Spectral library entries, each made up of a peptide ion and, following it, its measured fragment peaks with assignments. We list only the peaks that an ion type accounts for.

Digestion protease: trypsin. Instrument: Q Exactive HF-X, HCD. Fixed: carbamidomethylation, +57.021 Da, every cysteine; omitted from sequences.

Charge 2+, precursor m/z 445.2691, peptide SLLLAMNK
104.0547 173 <immonium M>,
129.1042 878 <y1-H2O>,
130.0883 134 <y1-NH3>,
147.1150 383 <y1>,
173.1310 10000 <a2>,
175.0921 108 <internal-AM-CO>,
185.1310 240 <internal-LA>,
199.1834 1088 <internal-LL-CO>,
201.1263 4475 <b2>,
203.0886 162 <internal-AM>,
227.1788 809 <internal-LL>,
243.1496 183 <y2-H2O>,
244.1327 518 <y2-NH3>,
246.0947 213 <internal-MN>,
261.1594 1758 <y2>,
298.2169 747 <internal-LLA>,
314.2119 1066 <b3>,
316.1736 166 <internal-LAM>,
317.1320 171 <internal-AMN>,
375.1740 260 <y3-NH3>,
392.2016 1248 <y3>,
430.2183 176 <internal-LAMN>,
463.2396 3105 <y4>,
559.2993 114 <y5-NH3>,
576.3255 3167 <y5>,
672.3879 166 <y6-NH3>,
689.4113 3884 <y6>
Confidence: 0.99

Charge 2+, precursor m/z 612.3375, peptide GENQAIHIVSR
110.0722 1308 <immonium H>,
158.0950 1644 <y1-NH3>,
159.0789 4397 <a2>,
175.1219 3904 <y1>,
187.0744 4557 <b2>,
243.1127 4195 <internal-NQ>,
262.1551 3480 <y2>,
301.1188 2362 <b3>,
314.1506 1618 <internal-NQA>,
361.2247 5315 <y3>,
453.7693 1514 <y8-NH3^2>,
472.2235 1420 <a5>,
474.3098 4727 <y4>,
483.1877 1504 <b5-NH3>,
500.2156 2803 <b5>,
519.3044 5256 <y9^2>,
603.8246 6670 <prec-NH3^2>,
724.4568 9847 <y6>,
733.3368 1982 <b7-NH3>,
750.3619 2204 <b7>,
795.4953 10000 <y7>,
863.4562 1408 <b8>,
923.5588 2376 <y8>,
1037.5974 1485 <y9>
Confidence: 0.99

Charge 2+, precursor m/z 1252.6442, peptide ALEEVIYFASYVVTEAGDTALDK
129.1045 2112 <y1-H2O>,
147.1146 1368 <y1>,
185.1319 1973 <b2>,
358.1662 2466 <internal-EEV>,
443.2204 4590 <b4>,
471.2532 2752 <internal-LEEV>,
542.2881 10000 <b5>,
547.3198 2324 <y5>,
655.3771 2064 <b6>,
719.3618 4626 <y7>,
772.4001 1422 <y8-H2O>,
790.4028 5829 <y8>,
818.4420 2361 <b7>,
965.5016 1526 <b8>,
1020.4957 5614 <y10>,
1119.5640 6158 <y11>,
1218.6444 5546 <y12>,
1381.6903 1512 <y13>,
1382.6957 1826 <y13 iso1>,
1468.7441 4898 <y14>,
1539.7682 3322 <y15>,
1686.8564 2980 <y16>,
1849.9111 2441 <y17>
Confidence: 0.99